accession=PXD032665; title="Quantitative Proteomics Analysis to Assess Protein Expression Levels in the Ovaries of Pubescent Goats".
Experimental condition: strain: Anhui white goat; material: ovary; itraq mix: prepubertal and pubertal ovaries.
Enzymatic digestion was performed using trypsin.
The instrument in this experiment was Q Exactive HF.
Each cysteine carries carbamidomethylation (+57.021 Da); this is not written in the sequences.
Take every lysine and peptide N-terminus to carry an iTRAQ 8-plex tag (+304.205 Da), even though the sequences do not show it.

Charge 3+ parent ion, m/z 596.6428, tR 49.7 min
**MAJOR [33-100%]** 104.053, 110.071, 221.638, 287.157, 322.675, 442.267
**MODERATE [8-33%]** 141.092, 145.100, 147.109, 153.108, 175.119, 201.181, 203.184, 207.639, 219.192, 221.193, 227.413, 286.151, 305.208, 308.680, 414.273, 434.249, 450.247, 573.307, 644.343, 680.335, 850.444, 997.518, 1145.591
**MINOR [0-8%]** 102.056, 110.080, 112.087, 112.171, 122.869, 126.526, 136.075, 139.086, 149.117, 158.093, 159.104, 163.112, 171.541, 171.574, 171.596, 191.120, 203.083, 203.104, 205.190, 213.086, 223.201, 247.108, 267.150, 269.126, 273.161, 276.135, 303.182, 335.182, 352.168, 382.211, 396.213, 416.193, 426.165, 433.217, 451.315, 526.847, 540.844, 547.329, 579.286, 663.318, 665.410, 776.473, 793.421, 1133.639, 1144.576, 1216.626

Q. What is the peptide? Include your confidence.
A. HMAFFGLTEFQR [0.99]

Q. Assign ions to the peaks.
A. imm(E) (102.056) | imm(M) (104.053) | imm(H) (110.071) | imm(R-NH3) (112.087) | y1-NH3 (158.093) | y1 (175.119) | internal-MA (203.083) | b1^2+ (221.638) | internal-FQ (276.135) | y2-NH3 (286.151) | b2^2+ (287.157) | y2 (303.182) | b3^2+ (322.675) | internal-FFG (352.168) | b4^2+ (396.213) | a1 (414.273) | y3-NH3 (433.217) | b1 (442.267) | y3 (450.247) | b2 (573.307) | y4 (579.286) | b3 (644.343) | y5-NH3 (663.318) | y5 (680.335) | y6 (793.421) | y7 (850.444) | y8 (997.518) | y9 (1144.576)

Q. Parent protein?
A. Heparan-sulfate 6-O-sulfotransferase (A0A452FCZ9), residues 49 to 60 (shared; other genes: 1).